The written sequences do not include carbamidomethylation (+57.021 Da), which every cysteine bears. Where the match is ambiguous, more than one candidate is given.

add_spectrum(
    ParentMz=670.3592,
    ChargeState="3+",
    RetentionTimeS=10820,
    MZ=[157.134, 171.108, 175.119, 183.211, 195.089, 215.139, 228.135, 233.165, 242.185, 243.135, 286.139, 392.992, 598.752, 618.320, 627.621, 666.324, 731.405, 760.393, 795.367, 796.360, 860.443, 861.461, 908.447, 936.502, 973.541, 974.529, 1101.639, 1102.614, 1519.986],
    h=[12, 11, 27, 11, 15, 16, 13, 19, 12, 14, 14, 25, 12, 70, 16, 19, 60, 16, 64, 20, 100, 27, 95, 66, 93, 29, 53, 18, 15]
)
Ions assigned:
175.119  y1
618.320  y5
731.405  y6
860.443  y7
973.541  y8
1101.639  y9
936.502  y16++
195.089  b2
666.324  b6
795.367  b7
908.447  b8
215.139  internal-EI-CO
228.135  internal-LN
242.185  internal-IK
243.135  internal-EI
286.139  internal-K(+27.99)E
Sequence: HGDSLK(+27.99)EIKIEISELNR, 90%
Molecular formula: C86H145N25O30 | Monoisotopic mass: 2008.0589 Da | Matched intensity: 76% | Protein match: Keratin, type II cytoskeletal 2 epidermal (KRT2, P35908) | Position in protein: 385-401 | Protein's organism: Homo sapiens | Precursor neutral mass: 2008.056 Da | Order not fixed by the main ion series: D3-K6, S13-N16

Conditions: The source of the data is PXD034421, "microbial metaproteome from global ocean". Sample organism: Escherichia coli. The sample: material: seawater plankton. Protein digestion was performed with trypsin. These spectra were measured on Q Exactive.